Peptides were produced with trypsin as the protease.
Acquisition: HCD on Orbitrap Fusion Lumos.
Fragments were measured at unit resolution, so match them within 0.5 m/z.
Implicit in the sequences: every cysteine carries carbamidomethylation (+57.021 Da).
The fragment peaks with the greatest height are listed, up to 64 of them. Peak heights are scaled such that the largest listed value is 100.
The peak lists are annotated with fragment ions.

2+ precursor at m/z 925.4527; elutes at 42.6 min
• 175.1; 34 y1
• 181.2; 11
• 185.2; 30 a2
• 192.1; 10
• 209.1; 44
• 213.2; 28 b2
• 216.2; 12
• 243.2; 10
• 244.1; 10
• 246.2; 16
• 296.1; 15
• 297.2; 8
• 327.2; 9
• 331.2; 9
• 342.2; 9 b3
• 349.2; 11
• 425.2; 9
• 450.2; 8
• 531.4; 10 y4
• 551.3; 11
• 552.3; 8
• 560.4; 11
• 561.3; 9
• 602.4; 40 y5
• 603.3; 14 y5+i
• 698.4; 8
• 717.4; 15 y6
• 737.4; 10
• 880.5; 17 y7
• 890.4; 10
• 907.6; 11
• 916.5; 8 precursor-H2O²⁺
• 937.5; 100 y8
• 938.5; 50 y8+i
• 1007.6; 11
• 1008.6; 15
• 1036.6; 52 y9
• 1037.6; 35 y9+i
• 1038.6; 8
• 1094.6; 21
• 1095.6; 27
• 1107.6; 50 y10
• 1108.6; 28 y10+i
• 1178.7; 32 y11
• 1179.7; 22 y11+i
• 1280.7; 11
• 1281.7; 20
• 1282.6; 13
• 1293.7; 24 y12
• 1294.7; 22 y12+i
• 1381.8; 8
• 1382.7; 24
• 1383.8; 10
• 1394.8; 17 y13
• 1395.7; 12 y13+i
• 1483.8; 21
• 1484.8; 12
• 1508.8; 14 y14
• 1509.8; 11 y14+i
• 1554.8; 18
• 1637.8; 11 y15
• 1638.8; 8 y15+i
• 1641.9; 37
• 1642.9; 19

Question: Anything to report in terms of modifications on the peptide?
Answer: None to report.

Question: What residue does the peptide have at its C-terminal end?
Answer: Arginine, symbol R.

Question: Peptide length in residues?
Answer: 17 residues.

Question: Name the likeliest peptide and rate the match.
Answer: VLENTDAAVGYDAQLDR
Reliability: 0.99
Runners-up: n/a